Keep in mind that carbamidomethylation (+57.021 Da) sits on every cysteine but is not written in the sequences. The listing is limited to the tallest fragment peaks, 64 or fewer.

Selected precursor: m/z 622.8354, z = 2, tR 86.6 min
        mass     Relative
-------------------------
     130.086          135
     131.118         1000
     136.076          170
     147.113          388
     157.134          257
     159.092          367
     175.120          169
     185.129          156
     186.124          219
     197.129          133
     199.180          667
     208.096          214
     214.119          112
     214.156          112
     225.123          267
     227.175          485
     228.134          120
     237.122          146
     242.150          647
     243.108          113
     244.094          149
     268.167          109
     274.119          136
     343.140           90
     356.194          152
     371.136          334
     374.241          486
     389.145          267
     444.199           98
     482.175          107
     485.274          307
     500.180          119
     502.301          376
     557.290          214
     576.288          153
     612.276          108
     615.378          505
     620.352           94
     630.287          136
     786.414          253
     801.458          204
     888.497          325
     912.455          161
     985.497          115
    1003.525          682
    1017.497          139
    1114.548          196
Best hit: LQDSWLQNLK - confident
Theoretical neutral mass: 1243.6561 Da | Intensity explained: 58% | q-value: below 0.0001 | Species: Cupriavidus metallidurans
Peak labels: 130.086 [y1-17], 147.113 [y1], 159.092 [immonium W], 214.156 [a2], 225.123 [b2-17], 228.134 [internal-NL], 242.150 [b2], 243.108 [internal-QN], 244.094 [internal-QD], 274.119 [internal-SW], 356.194 [internal-LQN], 371.136 [internal-DSW-18], 374.241 [y3], 389.145 [internal-DSW], 485.274 [y4-17], 502.301 [y4], 557.290 [y9-18^2], 612.276 [b5-18], 615.378 [y5], 630.287 [b5], 801.458 [y6], 888.497 [y7], 985.497 [y8-18], 1003.525 [y8], 1114.548 [y9-17]

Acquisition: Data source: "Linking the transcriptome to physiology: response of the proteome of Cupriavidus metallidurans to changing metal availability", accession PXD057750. The sample is from Cupriavidus metallidurans CH34. The sample: medium: Tris-buffered mineral salt medium with sodium gluconate. Digestion was done with trypsin. Mass spectrometer: Orbitrap Exploris 480. Fragmentation method: HCD.